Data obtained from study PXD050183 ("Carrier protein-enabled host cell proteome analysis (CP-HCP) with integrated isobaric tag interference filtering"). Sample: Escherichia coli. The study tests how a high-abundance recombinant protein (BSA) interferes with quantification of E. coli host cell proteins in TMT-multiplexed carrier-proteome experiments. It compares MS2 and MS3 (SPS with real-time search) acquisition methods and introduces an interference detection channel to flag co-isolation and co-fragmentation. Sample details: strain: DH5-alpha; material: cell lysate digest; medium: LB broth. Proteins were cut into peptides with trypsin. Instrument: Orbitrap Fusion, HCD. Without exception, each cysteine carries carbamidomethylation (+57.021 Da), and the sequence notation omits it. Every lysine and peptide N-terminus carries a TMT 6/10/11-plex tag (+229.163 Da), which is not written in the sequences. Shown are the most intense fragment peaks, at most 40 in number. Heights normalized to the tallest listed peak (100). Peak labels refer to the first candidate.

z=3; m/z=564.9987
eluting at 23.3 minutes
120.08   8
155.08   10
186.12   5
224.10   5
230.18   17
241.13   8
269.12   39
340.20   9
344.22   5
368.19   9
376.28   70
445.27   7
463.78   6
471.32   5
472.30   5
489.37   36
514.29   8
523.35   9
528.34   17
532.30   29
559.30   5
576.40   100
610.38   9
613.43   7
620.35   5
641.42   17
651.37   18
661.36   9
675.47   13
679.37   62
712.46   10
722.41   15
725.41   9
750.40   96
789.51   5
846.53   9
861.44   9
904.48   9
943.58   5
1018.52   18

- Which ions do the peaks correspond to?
  y3 (576.40); b5 (750.40); y1 (376.28); b4 (679.37); internal PGN (269.12); y2 (489.37); b3 (532.30); b8 (1018.52); a4 (651.37); a5 (722.41); y4 (675.47); internal PG (155.08); b7 (904.48); b4-H2O (661.36); y6 (846.53); internal PGNV (368.19); b3-H2O (514.29); imm(F) (120.08); b2 (445.27); y7-NH3 2+ (463.78); y7 (943.58); b1 (344.22); y5 (789.51); y7 2+ (472.30)

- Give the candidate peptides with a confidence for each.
  NTSFAPGNVSIK, almost certain, 99%

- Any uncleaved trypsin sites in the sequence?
  No missed sites.

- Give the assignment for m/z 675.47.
  The ion at m/z 675.47 is y4, corresponding to the last 4 residues (VSIK), charge 1+.

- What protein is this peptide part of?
  Acetyl-coenzyme A synthetase (acs, Q8X5T5), residues 57 to 68.